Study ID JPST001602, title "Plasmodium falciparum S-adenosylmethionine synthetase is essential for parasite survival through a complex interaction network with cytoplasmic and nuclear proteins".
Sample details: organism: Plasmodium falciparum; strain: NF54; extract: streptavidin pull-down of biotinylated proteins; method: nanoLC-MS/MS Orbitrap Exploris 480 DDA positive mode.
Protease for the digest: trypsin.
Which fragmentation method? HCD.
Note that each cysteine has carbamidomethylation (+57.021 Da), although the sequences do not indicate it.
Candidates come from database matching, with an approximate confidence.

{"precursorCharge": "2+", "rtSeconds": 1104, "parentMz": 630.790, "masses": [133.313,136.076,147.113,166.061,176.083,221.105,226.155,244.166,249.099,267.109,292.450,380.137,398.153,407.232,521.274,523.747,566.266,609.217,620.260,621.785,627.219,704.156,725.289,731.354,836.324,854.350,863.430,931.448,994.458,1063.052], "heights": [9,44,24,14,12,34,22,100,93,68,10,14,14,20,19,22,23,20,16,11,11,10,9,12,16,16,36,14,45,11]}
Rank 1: EHMNDINYPK
Chance of being right: 99%
Formula: C54H81N15O18S
Monoisotopic mass: 1259.5605 Da
Intensity explained: 75%
Bonds covered: 8 of 9
Residues the ladder does not order: N4-D5
Ions assigned: Y immonium = 136.076, y1 = 147.113, y2-H2O = 226.155, y2 = 244.166, b2-H2O = 249.099, b2 = 267.109, b3-H2O = 380.137, b3 = 398.153, y3 = 407.232, y4 = 521.274, y9++ = 566.266, b5-H2O = 609.217, p-H2O++ = 621.785, b5 = 627.219, b7 = 854.350, y7 = 863.430, y8 = 994.458